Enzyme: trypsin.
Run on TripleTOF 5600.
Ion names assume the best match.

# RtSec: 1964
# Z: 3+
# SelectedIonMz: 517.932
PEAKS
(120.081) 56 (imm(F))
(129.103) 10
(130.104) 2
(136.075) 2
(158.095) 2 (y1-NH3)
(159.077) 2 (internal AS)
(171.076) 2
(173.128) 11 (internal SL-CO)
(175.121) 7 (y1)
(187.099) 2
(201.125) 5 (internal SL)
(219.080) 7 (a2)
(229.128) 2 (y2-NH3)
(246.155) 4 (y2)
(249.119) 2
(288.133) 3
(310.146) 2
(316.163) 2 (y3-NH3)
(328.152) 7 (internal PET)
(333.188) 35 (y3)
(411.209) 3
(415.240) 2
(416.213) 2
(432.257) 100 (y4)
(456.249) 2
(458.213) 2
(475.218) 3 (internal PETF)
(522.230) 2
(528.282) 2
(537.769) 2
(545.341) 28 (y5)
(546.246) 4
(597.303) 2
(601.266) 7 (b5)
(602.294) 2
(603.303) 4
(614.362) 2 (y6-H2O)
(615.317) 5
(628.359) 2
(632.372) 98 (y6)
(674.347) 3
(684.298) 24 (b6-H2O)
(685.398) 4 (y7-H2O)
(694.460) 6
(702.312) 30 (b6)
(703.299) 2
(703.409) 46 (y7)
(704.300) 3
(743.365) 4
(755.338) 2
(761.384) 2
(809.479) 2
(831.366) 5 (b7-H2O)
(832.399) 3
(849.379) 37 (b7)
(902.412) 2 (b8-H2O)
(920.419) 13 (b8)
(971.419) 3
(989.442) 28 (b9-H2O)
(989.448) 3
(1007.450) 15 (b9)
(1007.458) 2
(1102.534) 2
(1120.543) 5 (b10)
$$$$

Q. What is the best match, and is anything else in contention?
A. DMKPETFASLVSAR - very high, 99%